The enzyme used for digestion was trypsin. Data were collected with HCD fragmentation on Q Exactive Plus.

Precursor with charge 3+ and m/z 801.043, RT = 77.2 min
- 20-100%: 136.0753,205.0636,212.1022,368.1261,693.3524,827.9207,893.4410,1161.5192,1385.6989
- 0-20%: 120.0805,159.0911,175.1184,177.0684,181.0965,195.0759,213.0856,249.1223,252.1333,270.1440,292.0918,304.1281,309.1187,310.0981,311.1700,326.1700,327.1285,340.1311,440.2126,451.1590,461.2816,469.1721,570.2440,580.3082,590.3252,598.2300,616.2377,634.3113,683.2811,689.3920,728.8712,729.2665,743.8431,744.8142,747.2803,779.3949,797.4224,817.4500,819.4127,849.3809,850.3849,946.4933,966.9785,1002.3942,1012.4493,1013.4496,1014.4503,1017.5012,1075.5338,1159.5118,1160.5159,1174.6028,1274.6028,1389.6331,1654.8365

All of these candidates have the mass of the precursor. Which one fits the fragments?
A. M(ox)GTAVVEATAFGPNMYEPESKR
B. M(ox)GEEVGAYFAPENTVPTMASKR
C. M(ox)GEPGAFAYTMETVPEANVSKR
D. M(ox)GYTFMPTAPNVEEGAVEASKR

Best fit: D
b and y ions matched: 2 for A, 3 for B, 2 for C and 22 for D.

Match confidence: secure, 99%
Annotated peaks:
- imm(F), 120.08
- imm(Y), 136.08
- y1, 175.12
- a2, 177.07
- b2, 205.06
- internal-PN, 212.10
- internal-TF, 249.12
- internal-PTA-H2O, 252.13
- internal-PTA, 270.14
- b3-CH4SO, 304.13
- internal-PNV, 311.17
- a3, 340.13
- b3, 368.13
- internal-PNVE, 440.21
- b4-H2O, 451.16
- y4, 461.28
- b4, 469.17
- internal-PTAPNV, 580.31
- y5, 590.33
- b5-H2O, 598.23
- b5, 616.24
- b6-CH4SO, 683.28
- y6, 689.39
- y13^2, 693.35
- y14^2, 728.87
- b6-H2O, 729.27
- b6, 747.28
- y15^2, 779.39
- y8, 817.45
- y16-NH3^2, 819.41
- y16^2, 827.92
- y17^2, 893.44
- y9, 946.49
- y18^2, 966.98
- y19^2, 1017.50
- y10, 1075.53
- y11, 1174.60
- y13, 1385.70
- y16, 1654.84